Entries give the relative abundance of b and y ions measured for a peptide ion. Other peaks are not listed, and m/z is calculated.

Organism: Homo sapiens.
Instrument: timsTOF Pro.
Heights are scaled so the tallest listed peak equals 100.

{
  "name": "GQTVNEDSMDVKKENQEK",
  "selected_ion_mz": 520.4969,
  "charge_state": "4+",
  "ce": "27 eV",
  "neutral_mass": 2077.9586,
  "mass_to_charge": [1117.585, 1002.558, 903.489, 847.388, 790.367, 781.362, 775.394, 725.846, 716.840, 668.332, 647.299, 624.816, 518.257, 501.783, 452.248, 404.214, 386.203, 287.135],
  "I": [26, 28, 23, 58, 26, 28, 40, 48, 28, 64, 100, 66, 81, 40, 48, 24, 5, 29],
  "label": ["y9", "y8", "y7", "y14^2", "y13^2", "b14^2", "y6", "y12^2", "b13^2", "y11^2", "y5", "y10^2", "y4", "y8^2", "y7^2", "y3", "b4", "b3"]
}

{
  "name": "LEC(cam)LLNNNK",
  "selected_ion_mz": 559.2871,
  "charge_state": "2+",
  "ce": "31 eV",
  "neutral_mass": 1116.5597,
  "mass_to_charge": [1004.483, 875.440, 743.376, 715.410, 629.333, 602.326, 516.249, 489.242, 403.165, 375.199, 261.156, 243.134],
  "I": [27, 100, 65, 97, 30, 71, 30, 85, 60, 33, 15, 48],
  "label": ["y8", "y7", "b6", "y6", "b5", "y5", "b4", "y4", "b3", "y3", "y2", "b2"]
}

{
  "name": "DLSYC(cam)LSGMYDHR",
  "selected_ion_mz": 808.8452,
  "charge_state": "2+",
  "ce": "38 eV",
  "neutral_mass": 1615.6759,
  "mass_to_charge": [1138.477, 978.446, 865.362, 778.330, 721.309, 590.268, 427.205, 316.150],
  "I": [56, 67, 100, 31, 10, 64, 50, 86],
  "label": ["y9", "y8", "y7", "y6", "y5", "y4", "y3", "b3"]
}

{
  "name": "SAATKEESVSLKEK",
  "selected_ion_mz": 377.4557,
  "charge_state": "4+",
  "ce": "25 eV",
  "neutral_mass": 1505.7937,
  "mass_to_charge": [1048.552, 919.509, 604.366, 517.334, 459.256, 404.250, 352.221, 147.113],
  "I": [75, 73, 100, 40, 97, 66, 85, 10],
  "label": ["y9", "y8", "y5", "y4", "b5", "y3", "y6^2", "y1"]
}

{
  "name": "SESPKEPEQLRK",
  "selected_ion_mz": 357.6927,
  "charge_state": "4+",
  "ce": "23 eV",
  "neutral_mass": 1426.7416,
  "mass_to_charge": [1340.717, 770.452, 673.399, 606.341, 544.357, 416.298, 385.730],
  "I": [7, 42, 78, 71, 70, 20, 100],
  "label": ["y11", "y6", "y5", "y10^2", "y4", "y3", "y6^2"]
}

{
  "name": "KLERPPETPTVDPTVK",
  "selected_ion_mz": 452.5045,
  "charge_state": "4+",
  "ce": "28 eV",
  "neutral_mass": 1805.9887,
  "mass_to_charge": [951.526, 850.478, 682.364, 658.377, 624.383, 559.309, 527.330, 476.267, 444.282, 425.743, 371.229, 361.221, 347.229, 280.158],
  "I": [37, 28, 22, 56, 23, 58, 34, 40, 100, 30, 45, 53, 37, 42],
  "label": ["b8", "b7", "b12^2", "y6", "b5", "y5", "b4", "b8^2", "y4", "b7^2", "b3", "b6^2", "y3", "y5^2"]
}

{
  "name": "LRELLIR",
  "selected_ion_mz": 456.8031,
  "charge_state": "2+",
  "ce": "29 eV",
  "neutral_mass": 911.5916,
  "mass_to_charge": [738.487, 643.414, 625.403, 514.371, 512.319, 401.287, 399.235],
  "I": [31, 66, 100, 74, 48, 45, 49],
  "label": ["b6", "y5", "b5", "y4", "b4", "y3", "b3"]
}

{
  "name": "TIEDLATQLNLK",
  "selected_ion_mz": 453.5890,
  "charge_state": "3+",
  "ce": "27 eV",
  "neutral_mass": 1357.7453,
  "mass_to_charge": [900.551, 787.467, 615.382, 487.324, 459.209, 260.197],
  "I": [30, 38, 100, 52, 73, 68],
  "label": ["y8", "y7", "y5", "y4", "b4", "y2"]
}

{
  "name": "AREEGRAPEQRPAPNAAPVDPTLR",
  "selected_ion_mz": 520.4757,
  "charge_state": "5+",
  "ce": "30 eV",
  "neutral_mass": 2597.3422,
  "mass_to_charge": [868.489, 866.460, 830.419, 797.452, 700.399, 601.330, 498.746, 486.303, 486.231, 399.229, 389.251, 350.180, 288.203],
  "I": [4, 34, 21, 27, 50, 20, 38, 100, 27, 55, 40, 50, 48],
  "label": ["y8", "y16^2", "b15^2", "y7", "y6", "y5", "b9^2", "y4", "b4", "y7^2", "y3", "b6^2", "y2"]
}

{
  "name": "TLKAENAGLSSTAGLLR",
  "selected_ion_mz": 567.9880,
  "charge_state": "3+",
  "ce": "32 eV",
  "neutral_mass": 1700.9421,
  "mass_to_charge": [985.531, 974.563, 917.541, 898.499, 804.457, 785.415, 744.412, 728.394, 717.425, 680.365, 657.357, 630.393, 543.314, 529.346, 458.309, 414.271, 401.287, 393.211, 364.701, 329.182, 265.176],
  "I": [10, 21, 29, 13, 51, 81, 38, 39, 29, 31, 6, 48, 35, 100, 76, 54, 41, 51, 36, 35, 47],
  "label": ["b10", "y10", "y9", "b9", "y8", "b8", "y15^2", "b7", "y7", "y14^2", "b6", "y6", "b5", "y5", "y4", "b4", "y3", "b8^2", "b7^2", "b6^2", "y5^2"]
}